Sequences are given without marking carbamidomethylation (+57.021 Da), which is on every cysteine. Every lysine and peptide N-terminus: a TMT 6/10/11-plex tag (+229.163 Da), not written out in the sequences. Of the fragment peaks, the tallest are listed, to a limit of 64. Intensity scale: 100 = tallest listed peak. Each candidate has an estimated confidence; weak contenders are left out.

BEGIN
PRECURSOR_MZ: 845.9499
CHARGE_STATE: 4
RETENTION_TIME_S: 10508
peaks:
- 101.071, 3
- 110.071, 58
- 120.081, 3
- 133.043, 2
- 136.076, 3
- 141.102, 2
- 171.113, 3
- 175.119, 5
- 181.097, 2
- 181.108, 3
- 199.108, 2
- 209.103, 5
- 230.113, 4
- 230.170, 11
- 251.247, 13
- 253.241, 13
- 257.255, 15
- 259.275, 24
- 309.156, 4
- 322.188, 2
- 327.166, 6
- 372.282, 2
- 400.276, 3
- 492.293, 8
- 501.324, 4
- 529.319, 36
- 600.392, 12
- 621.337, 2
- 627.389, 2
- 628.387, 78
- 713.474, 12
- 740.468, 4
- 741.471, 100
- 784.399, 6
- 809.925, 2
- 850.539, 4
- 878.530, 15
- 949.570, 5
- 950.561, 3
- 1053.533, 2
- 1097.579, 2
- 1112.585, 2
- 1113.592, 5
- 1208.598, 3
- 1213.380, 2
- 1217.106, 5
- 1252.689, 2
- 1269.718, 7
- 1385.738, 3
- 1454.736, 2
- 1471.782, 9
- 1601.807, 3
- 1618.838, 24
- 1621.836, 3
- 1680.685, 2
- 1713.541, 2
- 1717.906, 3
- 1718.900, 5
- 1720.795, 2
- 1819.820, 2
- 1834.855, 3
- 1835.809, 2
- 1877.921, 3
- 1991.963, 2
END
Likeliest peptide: GIEVIHAPTQLDCVFSDQKYEGIFR (0.99)
Bonds covered: 16 of 24 | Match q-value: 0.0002 | Order taken from the database: G1-I2, P8-Q10, L11-C13, S16-D17, Q18-K19, G22-I23
Fragment annotation:
- y1, 175.119
- y2, 322.188
- y4, 492.293
- y5, 621.337
- y6, 784.399
- y8, 1269.718
- y10, 1471.782
- y11, 1618.838
- y11++, 809.925
- y12, 1717.906
- y15++, 1053.533
- b2, 400.276
- b3, 529.319
- b4, 628.387
- b5, 741.471
- b6, 878.530
- b7, 949.570
- y8-NH3, 1252.689
- y10-NH3, 1454.736
- y11-NH3, 1601.807
- a2, 372.282
- a3, 501.324
- a4, 600.392
- a5, 713.474
- a6, 850.539
- int. GI, 171.113
- int. PT-H2O, 181.097
- int. HA-CO, 181.108
- int. PT, 199.108
- int. HA, 209.103
- int. TQ, 230.113
- int. PTQ-H2O, 309.156
- int. PTQ, 327.166
- imm. Q, 101.071
- imm. H, 110.071
- imm. F, 120.081
- imm. C(cam), 133.043
- imm. Y, 136.076
- cleaved tag, 230.170
- y12 iso1, 1718.900

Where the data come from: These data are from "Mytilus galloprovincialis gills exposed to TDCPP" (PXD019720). Taxon: Mytilus galloprovincialis. The digest was prepared with trypsin. Mass spectrometer: LTQ Orbitrap Elite.